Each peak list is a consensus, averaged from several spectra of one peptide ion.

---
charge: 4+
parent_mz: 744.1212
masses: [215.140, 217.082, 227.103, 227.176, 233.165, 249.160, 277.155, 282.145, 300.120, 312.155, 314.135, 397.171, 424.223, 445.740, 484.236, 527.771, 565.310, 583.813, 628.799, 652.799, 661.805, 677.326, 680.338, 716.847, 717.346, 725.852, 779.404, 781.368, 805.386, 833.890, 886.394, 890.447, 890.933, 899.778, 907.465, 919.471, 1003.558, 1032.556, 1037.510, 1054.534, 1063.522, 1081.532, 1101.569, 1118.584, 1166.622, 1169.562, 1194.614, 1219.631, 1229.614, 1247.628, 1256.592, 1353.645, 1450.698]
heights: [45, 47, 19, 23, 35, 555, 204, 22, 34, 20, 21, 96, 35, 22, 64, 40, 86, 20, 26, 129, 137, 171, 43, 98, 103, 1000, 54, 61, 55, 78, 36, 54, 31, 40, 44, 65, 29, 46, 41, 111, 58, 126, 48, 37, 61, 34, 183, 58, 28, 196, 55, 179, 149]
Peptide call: YLFIDRDGTLISEPPSDFQVDRFDK (99%)
Monoisotopic mass: 2972.4556 Da | Backbone bonds with an ion: 14 of 24 | Species: Escherichia coli | Order not shown by the fragments: Y1-L2, I4-T9, S12-E13, R22-K25
Peak annotations:
565.310  y4
680.338  y5
779.404  y6
907.465  y7
1054.534  y8
527.771  y8(2+)
1169.562  y9
1256.592  y10
628.799  y10(2+)
1353.645  y11
677.326  y11(2+)
1450.698  y12
725.852  y12(2+)
484.236  y12(3+)
833.890  y14(2+)
899.778  y23(3+)
277.155  b2
424.223  b3
1081.532  b9
1194.614  b10
1037.510  y8-NH3
716.847  y12-H2O(2+)
717.346  y12-NH3(2+)
781.368  y13-H2O(2+)
1063.522  b9-H2O
249.160  a2
1166.622  a10
215.140  int TL
217.082  int SE
227.103  int EP
227.176  int LI
282.145  int PPS
300.120  int PSD
314.135  int SEP
397.171  int PPSD

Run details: This sample is of Escherichia coli origin. The data were collected using HCD fragmentation.